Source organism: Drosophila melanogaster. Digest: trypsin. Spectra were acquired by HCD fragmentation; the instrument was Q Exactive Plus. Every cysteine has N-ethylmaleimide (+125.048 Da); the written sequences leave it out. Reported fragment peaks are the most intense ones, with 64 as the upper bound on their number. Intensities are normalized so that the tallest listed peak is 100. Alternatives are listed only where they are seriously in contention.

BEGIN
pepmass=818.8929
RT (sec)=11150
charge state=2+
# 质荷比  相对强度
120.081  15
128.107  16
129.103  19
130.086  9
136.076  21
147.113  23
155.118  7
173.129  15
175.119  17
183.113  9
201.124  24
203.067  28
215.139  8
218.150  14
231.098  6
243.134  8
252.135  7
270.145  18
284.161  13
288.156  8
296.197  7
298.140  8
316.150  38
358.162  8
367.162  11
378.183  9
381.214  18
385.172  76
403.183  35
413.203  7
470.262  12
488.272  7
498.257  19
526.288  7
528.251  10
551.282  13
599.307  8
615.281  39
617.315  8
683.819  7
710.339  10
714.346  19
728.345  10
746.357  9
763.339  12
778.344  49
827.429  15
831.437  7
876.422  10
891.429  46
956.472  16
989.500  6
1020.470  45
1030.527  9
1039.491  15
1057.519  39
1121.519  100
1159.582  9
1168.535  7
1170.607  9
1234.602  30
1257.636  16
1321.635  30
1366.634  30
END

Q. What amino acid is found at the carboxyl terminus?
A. Lysine, written K.

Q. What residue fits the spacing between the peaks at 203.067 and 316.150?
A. Peak-to-peak difference 113.083; matches leucine or isoleucine (L/I), residue mass 113.084.

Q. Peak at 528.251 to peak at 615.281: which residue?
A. For a gap of 87.030, the match is serine (S), with residue mass 87.032.

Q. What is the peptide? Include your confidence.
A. SDLSLTELYSM[Oxidation]YAK
Chance of being right: 99%

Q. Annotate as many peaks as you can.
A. y1-H2O (129.10), y1-NH3 (130.09), immonium Y (136.08), y1 (147.11), y2-NH3 (201.12), b2 (203.07), int LT (215.14), y2 (218.15), int TE (231.10), int EL (243.13), a3 (288.16), b3-H2O (298.14), b3 (316.15), y3 (381.21), b4-H2O (385.17), b4 (403.18), b5-H2O (498.26), y4 (528.25), y5-CH4SO (551.28), b6-H2O (599.31), y5 (615.28), b6 (617.32), y6-CH4SO (714.35), b7-H2O (728.35), b7 (746.36), y6 (778.34), y7-CH4SO (827.43), y7 (891.43), y8-CH4SO (956.47), y8 (1020.47), y9-CH4SO (1057.52), y9 (1121.52), y10-CH4SO (1170.61), y10 (1234.60), y11-CH4SO (1257.64), y11 (1321.64)

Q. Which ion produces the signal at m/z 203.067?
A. m/z 203.067 is assigned as b2, that is, the first 2 residues (SD), charge 1+.

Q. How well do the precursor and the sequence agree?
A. The mass error is +0.6 ppm, as the calculated m/z is 818.8924.

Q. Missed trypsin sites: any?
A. Count: 0.

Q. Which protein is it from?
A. Nucleoprotein TPR (Mgtor, A1Z8P9), residues 384 to 397 (other genes whose proteins hold it: 1).